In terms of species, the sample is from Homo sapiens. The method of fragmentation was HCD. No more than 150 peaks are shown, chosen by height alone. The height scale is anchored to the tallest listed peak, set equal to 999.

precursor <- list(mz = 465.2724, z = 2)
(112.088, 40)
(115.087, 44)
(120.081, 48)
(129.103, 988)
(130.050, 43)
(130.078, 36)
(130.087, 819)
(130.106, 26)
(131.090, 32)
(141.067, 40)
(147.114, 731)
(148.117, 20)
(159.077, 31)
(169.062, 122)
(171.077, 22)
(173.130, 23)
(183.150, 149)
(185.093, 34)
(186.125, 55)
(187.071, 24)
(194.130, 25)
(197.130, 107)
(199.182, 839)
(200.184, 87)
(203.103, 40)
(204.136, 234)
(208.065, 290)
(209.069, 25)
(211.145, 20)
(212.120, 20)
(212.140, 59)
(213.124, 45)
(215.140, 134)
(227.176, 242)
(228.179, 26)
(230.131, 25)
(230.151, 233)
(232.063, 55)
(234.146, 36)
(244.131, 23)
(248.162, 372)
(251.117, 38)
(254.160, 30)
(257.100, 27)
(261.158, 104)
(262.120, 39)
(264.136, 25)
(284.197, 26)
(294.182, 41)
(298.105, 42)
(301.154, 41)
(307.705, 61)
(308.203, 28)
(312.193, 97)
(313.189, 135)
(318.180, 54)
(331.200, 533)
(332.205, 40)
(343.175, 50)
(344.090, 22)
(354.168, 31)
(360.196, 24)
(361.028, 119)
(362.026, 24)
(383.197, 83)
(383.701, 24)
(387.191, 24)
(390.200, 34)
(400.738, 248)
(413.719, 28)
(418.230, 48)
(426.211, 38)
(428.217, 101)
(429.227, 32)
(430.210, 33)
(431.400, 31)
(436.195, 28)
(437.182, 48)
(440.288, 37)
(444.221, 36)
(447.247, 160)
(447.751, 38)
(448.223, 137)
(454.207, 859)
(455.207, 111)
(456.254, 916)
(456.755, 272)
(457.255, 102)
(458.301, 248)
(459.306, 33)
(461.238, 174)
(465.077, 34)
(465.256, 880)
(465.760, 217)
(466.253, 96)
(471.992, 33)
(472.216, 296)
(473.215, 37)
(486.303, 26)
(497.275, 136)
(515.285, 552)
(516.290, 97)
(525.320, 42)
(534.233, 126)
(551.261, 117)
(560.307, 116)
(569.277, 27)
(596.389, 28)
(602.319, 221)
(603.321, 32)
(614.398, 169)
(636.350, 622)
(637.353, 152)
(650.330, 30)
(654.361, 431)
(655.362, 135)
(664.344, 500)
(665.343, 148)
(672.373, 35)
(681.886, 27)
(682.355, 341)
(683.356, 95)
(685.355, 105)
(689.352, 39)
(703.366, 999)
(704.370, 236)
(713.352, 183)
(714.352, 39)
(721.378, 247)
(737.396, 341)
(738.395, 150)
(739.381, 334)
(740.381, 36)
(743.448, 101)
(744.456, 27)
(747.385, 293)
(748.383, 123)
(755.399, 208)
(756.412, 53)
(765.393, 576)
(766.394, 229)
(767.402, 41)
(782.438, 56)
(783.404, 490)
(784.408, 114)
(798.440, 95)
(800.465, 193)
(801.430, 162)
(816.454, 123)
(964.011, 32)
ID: ILTSPSPSK - 0.99
Error: +7.8 ppm; Intensity explained: 31%; Bond coverage: 8 of 8; Protein's organism: Homo sapiens; Order taken from the database: none
Fragment assignments:
703.366  y7
129.103  y1-18
199.182  a2
130.087  y1-17
147.114  y1
515.285  y5
331.200  y3
227.176  b2
704.370  y7 iso1
602.319  y6
497.275  y5-18
313.189  y3-18
816.454  y8
685.355  y7-18
516.290  y5 iso1
798.440  y8-18
200.184  a2 iso1
418.230  y4
332.205  y3 iso1
234.146  y2
603.321  y6 iso1
131.090  y1-17 iso1
228.179  b2 iso1
148.117  y1 iso1